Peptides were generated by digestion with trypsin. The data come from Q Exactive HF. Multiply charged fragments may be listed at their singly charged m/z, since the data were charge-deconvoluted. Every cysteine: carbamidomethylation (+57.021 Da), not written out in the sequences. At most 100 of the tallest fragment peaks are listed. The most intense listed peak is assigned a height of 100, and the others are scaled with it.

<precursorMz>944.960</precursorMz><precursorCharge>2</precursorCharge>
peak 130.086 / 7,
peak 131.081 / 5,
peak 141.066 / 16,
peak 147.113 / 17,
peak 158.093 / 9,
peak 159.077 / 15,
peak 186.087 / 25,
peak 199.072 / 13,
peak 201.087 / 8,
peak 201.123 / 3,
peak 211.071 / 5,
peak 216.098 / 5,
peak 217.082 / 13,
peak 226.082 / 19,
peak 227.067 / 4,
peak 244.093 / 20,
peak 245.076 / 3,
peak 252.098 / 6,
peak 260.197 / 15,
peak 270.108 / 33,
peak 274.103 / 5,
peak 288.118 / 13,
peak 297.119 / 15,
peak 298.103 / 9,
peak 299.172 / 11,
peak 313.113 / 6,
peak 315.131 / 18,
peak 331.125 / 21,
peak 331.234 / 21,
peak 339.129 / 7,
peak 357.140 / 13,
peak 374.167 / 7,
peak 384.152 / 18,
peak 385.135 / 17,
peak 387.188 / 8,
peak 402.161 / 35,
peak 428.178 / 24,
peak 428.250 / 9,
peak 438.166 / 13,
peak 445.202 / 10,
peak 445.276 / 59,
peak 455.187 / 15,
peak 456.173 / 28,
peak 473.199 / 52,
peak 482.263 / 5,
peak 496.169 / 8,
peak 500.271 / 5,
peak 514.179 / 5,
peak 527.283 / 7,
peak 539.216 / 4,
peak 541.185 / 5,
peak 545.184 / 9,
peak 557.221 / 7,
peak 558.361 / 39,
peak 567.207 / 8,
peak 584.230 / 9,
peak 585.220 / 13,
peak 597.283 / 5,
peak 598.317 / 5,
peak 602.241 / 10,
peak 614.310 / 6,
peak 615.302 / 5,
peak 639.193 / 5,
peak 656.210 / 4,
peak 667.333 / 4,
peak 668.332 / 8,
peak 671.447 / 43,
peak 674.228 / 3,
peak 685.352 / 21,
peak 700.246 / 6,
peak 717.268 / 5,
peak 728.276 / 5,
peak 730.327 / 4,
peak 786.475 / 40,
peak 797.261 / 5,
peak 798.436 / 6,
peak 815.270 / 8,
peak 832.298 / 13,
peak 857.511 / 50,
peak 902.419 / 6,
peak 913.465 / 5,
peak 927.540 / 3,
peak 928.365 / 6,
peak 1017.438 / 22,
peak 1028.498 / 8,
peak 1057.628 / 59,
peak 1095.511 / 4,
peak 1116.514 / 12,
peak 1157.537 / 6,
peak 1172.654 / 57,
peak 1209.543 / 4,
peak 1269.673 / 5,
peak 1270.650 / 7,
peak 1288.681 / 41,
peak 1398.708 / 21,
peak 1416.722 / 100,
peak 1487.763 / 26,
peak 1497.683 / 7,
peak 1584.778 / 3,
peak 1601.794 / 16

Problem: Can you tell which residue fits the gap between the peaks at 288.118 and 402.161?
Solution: A gap of 114.043 fits asparagine (N), residue mass 114.043.

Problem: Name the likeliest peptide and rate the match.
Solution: ASENAEDDISADLLNAIK - 0.99

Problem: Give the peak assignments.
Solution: 130.086 y(1)-NH3, 131.081 a(2), 141.066 b(2)-H2O, 147.113 y(1), 158.093 NA-CO internal, 159.077 b(2), 186.087 NA internal, 199.072 SE-H2O internal, 201.087 AE internal, 201.123 IS internal, 216.098 EN-CO internal, 217.082 SE internal, 226.082 EN-H2O internal, 227.067 ED-H2O internal, 244.093 EN internal, 245.076 ED internal, 260.197 y(2), 270.108 b(3)-H2O, 274.103 SAD internal, 288.118 b(3), 297.119 ENA-H2O internal, 299.172 LNA internal, 313.113 SEN-H2O internal, 315.131 ENA internal, 331.125 SEN internal, 331.234 y(3), 374.167 a(4), 384.152 b(4)-H2O, 385.135 b(4)-NH3, 387.188 DISA internal, 402.161 b(4), 428.250 y(4)-NH3, 445.202 a(5), 445.276 y(4), 455.187 b(5)-H2O, 456.173 b(5)-NH3, 473.199 b(5), 558.361 y(5), 584.230 b(6)-H2O, 585.220 b(6)-NH3, 602.241 b(6), 671.447 y(6), 700.246 b(7)-NH3, 717.268 b(7), 786.475 y(7), 815.270 b(8)-NH3, 832.298 b(8), 857.511 y(8), 1057.628 y(10), 1172.654 y(11), 1269.673 y(12)-H2O, 1270.650 y(12)-NH3, 1398.708 y(13)-H2O, 1416.722 y(13), 1487.763 y(14), 1584.778 y(15)-NH3, 1601.794 y(15)

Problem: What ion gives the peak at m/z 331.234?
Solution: m/z 331.234 corresponds to y(3), i.e. the last 3 residues (AIK), charge 1+.

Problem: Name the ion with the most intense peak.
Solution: That peak, m/z 1416.722, is y(13): the last 13 residues (EDDISADLLNAIK), charge 1+.

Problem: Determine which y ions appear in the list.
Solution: y1, y2, y3, y4, y5, y6, y7, y8, y10, y11, y13, y14 and y15.

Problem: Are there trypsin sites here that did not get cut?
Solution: Missed sites: 0.